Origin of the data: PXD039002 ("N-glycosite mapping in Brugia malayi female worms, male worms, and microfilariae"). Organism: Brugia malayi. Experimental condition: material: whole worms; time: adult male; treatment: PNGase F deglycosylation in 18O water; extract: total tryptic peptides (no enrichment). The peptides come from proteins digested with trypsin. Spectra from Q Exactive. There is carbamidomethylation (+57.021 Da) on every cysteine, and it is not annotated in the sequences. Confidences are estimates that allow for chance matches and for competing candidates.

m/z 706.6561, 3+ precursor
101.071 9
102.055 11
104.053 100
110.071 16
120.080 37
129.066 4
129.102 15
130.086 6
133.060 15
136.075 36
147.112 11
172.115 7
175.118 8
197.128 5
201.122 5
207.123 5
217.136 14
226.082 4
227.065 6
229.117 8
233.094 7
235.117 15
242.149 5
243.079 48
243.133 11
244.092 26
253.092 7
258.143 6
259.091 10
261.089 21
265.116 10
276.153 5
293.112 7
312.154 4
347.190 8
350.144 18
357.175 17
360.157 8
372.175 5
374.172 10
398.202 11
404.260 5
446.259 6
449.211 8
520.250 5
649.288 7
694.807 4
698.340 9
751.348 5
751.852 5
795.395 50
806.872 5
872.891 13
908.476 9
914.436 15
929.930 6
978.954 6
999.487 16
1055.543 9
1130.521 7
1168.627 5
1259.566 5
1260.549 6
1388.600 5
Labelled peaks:
y1 +K 147.11
y2 +E 276.15
y3 +A 347.19
y4 +V 446.26
y6 +HD 698.34
y7 +P 795.40
y7^2 398.20
y9 +GF 999.49
y10 +M 1130.52
y11 +E 1259.57
y12 +E 1388.60
y12^2 694.81
y13^2 +L 751.35
y15^2 +DQ 872.89
b2 +(ac)-SM 261.09
b3 +L 374.17
y1-18 129.10
y1-17 130.09
y2-18 258.14
y14-17^2 806.87
b2-18 243.08
a1 102.06
a2 233.09
internal-LD-28 201.12
internal-PH-28 207.12
internal-LD 229.12
internal-PH 235.12
internal-QL 242.15
internal-LE 243.13
internal-DQ 244.09
internal-HD 253.09
internal-EE 259.09
internal-PHD 350.14
internal-LDQ 357.18
internal-MLD 360.16
internal-LEE 372.18
internal-PHDV 449.21
internal-PHDVA 520.25
internal-PHDVAE 649.29
immonium Q 101.07
immonium M 104.05
immonium H 110.07
immonium F 120.08
y13^2 isotope 751.85
Rank 1: (ac)-SMLDQLEEMGFPHDVAEK
Probability correct: 0.99
Modifications: acetylation on the N-terminus
Calculated monoisotopic mass: 2116.9445 Da
Bonds covered: 13 of 17
Protein: BMA-UBXN-4, isoform a (bma-ubxn-1, A0A0K0JAQ5)
Position in protein: 2-19
Measured neutral mass: 2116.946 Da
Residues the ladder does not order: S1-M2, D4-Q5, G10-F11, H13-D14
Looks chimeric with: YEENDDSVLFLFEDTKR (3+, m/z 707.33): y1 175.12, b2 293.11, y3 404.26, y7 908.48, y8 1055.54, y9 1168.63